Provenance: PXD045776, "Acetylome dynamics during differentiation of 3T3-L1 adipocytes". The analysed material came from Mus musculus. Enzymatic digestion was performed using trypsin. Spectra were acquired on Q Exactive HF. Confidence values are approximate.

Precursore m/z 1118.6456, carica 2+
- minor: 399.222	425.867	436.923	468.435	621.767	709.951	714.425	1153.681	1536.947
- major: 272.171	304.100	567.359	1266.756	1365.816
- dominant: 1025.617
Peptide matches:
  LLMDDLK[Acetyl]VLQPTIFPVVPR (probable)
Calculated monoisotopic mass: 2235.2701 Da | Mass error: +2.9 ppm | Explained intensity: 74% | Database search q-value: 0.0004 | Protein's organism: Mus musculus | Observed mass: 2235.277 Da | Residues whose order the peaks leave open: L1-K7, P11-I13, P15-V17, P18-R19
Fragment assignments: 272.171 (y_2+), 399.222 (internal DLK[Acetyl]), 567.359 (y_5+), 714.425 (y_6+), 1025.617 (y_9+), 1153.681 (y_10+), 1266.756 (y_11+), 1365.816 (y_12+)